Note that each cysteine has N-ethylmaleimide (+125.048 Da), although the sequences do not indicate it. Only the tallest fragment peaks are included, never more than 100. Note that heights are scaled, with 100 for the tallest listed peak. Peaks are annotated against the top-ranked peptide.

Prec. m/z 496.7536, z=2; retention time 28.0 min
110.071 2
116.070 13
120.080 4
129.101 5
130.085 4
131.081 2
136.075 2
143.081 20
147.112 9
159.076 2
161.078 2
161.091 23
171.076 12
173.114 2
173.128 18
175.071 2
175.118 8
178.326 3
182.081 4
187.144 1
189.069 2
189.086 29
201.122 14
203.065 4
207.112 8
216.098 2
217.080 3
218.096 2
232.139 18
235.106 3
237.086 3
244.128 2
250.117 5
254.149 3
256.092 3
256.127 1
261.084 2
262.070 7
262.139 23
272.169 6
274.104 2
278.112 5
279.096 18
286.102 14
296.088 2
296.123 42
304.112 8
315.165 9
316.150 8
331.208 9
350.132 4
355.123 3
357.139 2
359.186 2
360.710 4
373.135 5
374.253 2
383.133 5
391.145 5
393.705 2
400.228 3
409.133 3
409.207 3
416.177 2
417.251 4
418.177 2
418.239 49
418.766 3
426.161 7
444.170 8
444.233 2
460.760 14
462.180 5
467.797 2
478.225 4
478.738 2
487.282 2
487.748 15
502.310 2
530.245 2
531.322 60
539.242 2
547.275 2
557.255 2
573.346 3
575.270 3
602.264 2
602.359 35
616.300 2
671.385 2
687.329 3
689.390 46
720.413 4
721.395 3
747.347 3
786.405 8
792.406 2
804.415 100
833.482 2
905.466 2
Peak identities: 175.12 is y1, 232.14 is y2, 331.21 is y3, 418.24 is y4, 531.32 is y5, 602.36 is y6, 689.39 is y7, 804.42 is y8, 905.47 is y9, 189.09 is b2, 304.11 is b3, 391.15 is b4, 462.18 is b5, 575.27 is b6, 400.23 is y4-H2O, 671.39 is y7-H2O, 786.41 is y8-H2O, 393.71 is y8-H2O++, 444.23 is y9-H2O++, 171.08 is b2-H2O, 286.10 is b3-H2O, 373.14 is b4-H2O, 444.17 is b5-H2O, 557.26 is b6-H2O, 161.09 is a2, 487.75 is prec-H2O++, 131.08 is int SA-CO, 159.08 is int SA, 173.13 is int LS-CO, 175.07 is int DS-CO, 201.12 is int LS, 203.07 is int DS, 217.08 is int TD, 244.13 is int SVG, 256.09 is int DSA-H2O, 274.10 is int DSA
Plausible peptides:
1. STDSALSVGR (99%)
Mods: none; Calculated mass: 991.4934 Da; Explained intensity: 62%; Bond coverage: 9 of 9; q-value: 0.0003

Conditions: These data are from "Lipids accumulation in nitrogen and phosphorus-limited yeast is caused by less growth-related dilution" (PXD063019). The study covers Yarrowia lipolytica and Rhodotorula toruloides. The sample: strain: IFO0880; material: cells; method: label-free data-dependent acquisition, Orbitrap Fusion Lumos. Protein cleavage by trypsin. The method of fragmentation was HCD.